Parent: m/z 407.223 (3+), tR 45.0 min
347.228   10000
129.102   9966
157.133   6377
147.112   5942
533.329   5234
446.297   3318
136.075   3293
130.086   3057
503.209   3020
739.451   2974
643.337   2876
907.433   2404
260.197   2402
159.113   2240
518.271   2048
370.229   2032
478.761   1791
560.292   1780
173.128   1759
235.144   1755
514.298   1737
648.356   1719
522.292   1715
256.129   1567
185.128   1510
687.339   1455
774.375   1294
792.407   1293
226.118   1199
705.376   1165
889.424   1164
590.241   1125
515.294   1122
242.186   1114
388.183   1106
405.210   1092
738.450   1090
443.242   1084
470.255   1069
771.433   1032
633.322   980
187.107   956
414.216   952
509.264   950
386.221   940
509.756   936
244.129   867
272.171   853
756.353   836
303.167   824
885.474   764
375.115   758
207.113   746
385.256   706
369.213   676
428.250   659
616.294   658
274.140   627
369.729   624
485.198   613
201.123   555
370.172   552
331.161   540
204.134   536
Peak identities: y1 +K at 147.112 | y2 +L at 260.197 | y3 +S at 347.228 | y4 +V at 446.297 | y5 +S at 533.329 | y6 +D at 648.356 | y7 +G at 705.376 | y8 +S at 792.407 | y9 +N[Deamidated] at 907.433 | y10 2+ +K at 518.271 | b2 +AL at 185.128 | b4 +KN[Deamidated] at 428.250 | y1-H2O at 129.102 | y1-NH3 at 130.086 | y2-H2O at 242.186 | y9-H2O at 889.424 | y10-H2O 2+ at 509.264 | y10-NH3 2+ at 509.756 | b8-H2O at 756.353 | a2 at 157.133 | internal SV-CO at 159.113 | internal SL-CO at 173.128 | internal SV at 187.107 | internal SL at 201.123 | internal KN[Deamidated] at 244.129 | internal SVS-H2O at 256.129 | internal SVS at 274.140 | internal KN[Deamidated]S at 331.161 | internal N[Deamidated]SGD at 375.115 | internal KN[Deamidated]SG at 388.183
Best hit: ALKN[Deamidated]SGDSVSLK
Estimated probability: 99%
Chemical formula: C51H90N14O20
Bond coverage: 10 of 11
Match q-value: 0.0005
Protein's organism: Enterocloster citroniae
Stretches of unproven order: A1-L2

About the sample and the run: Conditions of this sample: material: cell lysate; treatment: vehicle (DMSO); time: 4 h. The digest was prepared with trypsin. Mass spectrometer: Orbitrap Fusion.